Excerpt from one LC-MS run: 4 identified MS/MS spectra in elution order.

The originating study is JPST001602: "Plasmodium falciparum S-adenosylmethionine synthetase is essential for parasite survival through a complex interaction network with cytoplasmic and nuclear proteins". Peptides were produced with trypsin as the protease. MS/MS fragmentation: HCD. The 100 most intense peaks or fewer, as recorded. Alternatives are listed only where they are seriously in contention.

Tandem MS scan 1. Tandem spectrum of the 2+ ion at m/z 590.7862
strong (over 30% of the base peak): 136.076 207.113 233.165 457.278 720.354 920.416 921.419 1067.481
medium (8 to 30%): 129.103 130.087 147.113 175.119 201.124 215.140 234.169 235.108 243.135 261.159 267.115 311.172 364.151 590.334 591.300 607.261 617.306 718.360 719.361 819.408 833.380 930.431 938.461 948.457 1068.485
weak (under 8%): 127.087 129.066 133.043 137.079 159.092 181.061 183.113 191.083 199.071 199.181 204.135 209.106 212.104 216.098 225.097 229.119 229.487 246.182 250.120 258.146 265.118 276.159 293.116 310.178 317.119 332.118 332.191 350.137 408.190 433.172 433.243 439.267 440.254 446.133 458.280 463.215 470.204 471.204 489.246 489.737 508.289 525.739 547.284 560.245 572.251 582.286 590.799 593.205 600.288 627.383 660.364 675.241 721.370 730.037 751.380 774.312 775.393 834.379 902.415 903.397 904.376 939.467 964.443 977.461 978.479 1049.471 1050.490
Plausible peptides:
1. IFSDTC(cam)PNVK: 99%
Theoretical neutral mass: 1179.5594 Da | Error: -1.3 ppm
Fragment assignments: [(147.113, "y1"), (246.182, "y2"), (457.278, "y4"), (617.306, "y5"), (718.360, "y6"), (833.380, "y7"), (920.416, "y8"), (1067.481, "y9"), (261.159, "b2"), (463.215, "b4"), (129.103, "y1-18"), (130.087, "y1-17"), (439.267, "y4-18"), (440.254, "y4-17"), (600.288, "y5-17"), (408.190, "y7-18^2"), (902.415, "y8-18"), (903.397, "y8-17"), (1049.471, "y9-18"), (525.739, "y9-17^2"), (233.165, "a2"), (212.104, "PN internal"), (311.172, "PNV internal"), (350.137, "FSD internal"), (471.204, "C(cam)PNV internal"), (133.043, "imm. C(cam)"), (234.169, "a2 iso1"), (458.280, "y4 iso1"), (719.361, "y6 iso1"), (834.379, "y7 iso1"), (921.419, "y8 iso1"), (1068.485, "y9 iso1")]
Probable co-eluting peptide: AYEVLSDEEK [z=2] - b2 235.108, b3 364.151, y5 607.261, y7 819.408, y8 948.457

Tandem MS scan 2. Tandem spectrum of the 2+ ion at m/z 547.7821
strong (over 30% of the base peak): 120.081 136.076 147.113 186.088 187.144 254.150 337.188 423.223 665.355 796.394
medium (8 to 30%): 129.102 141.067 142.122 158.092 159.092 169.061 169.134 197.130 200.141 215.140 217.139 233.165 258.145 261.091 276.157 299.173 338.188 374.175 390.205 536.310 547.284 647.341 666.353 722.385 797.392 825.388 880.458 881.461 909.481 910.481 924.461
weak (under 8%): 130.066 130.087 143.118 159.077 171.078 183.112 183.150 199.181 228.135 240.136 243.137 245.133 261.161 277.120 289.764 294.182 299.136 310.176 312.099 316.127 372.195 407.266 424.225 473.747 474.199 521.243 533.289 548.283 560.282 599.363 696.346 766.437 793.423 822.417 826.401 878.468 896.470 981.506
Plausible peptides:
1. ANLMEIFEK: 99%
Theoretical neutral mass: 1093.5478 Da | Error: +1.7 ppm
Fragment assignments: [(147.113, "y1"), (276.157, "y2"), (423.223, "y3"), (536.310, "y4"), (665.355, "y5"), (796.394, "y6"), (909.481, "y7"), (186.088, "b2"), (299.173, "b3"), (129.102, "y1-18"), (130.087, "y1-17"), (258.145, "y2-18"), (647.341, "y5-18"), (169.061, "b2-17"), (158.092, "a2"), (200.141, "NL-28 internal"), (217.139, "LM-28 internal"), (228.135, "NL internal"), (233.165, "IF-28 internal"), (243.137, "EI internal"), (245.133, "LM internal"), (261.091, "ME internal"), (261.161, "IF internal"), (277.120, "FE internal"), (372.195, "EIF-18 internal"), (374.175, "LME internal"), (390.205, "EIF internal"), (521.243, "MEIF internal"), (120.081, "imm. F"), (424.225, "y3 iso1"), (666.353, "y5 iso1"), (797.392, "y6 iso1"), (910.481, "y7 iso1")]
Probable co-eluting peptide: LTSAWELFK [z=2] - b2 215.140, y2 294.182, y3 407.266, y6 793.423, y7 880.458, y8 981.506

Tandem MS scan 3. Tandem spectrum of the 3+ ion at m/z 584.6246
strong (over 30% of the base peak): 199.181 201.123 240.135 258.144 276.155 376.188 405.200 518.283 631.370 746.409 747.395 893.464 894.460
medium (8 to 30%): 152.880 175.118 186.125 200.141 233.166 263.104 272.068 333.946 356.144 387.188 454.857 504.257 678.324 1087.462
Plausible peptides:
1. EKENMNIFDIIEEK: 99%
Theoretical neutral mass: 1750.8448 Da | Error: +4.1 ppm
Fragment assignments: [(276.155, "y2"), (405.200, "y3"), (518.283, "y4"), (631.370, "y5"), (893.464, "y7"), (258.144, "b2"), (387.188, "b3"), (240.135, "b2-18"), (263.104, "FD internal"), (376.188, "IFD internal"), (894.460, "y7 iso1")]

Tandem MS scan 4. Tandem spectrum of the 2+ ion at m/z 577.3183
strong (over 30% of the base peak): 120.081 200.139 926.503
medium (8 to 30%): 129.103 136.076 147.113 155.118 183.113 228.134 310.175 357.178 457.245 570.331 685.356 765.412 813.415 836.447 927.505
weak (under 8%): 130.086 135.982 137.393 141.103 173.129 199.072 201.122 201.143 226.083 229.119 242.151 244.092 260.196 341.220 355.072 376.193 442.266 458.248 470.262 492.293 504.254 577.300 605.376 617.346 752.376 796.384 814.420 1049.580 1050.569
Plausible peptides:
1. NILQDLFYK: 99%
Theoretical neutral mass: 1152.6179 Da | Error: +3.6 ppm
Fragment assignments: [(147.113, "y1"), (310.175, "y2"), (457.245, "y3"), (570.331, "y4"), (685.356, "y5"), (813.415, "y6"), (926.503, "y7"), (228.134, "b2"), (341.220, "b3"), (129.103, "y1-18"), (130.086, "y1-17"), (796.384, "y6-17"), (200.139, "a2"), (201.122, "DL-28 internal"), (229.119, "DL internal"), (242.151, "LQ internal"), (244.092, "QD internal"), (357.178, "LQD internal"), (470.262, "ILQD internal"), (120.081, "imm. F"), (136.076, "imm. Y"), (201.143, "a2 iso1"), (458.248, "y3 iso1"), (814.420, "y6 iso1"), (927.505, "y7 iso1")]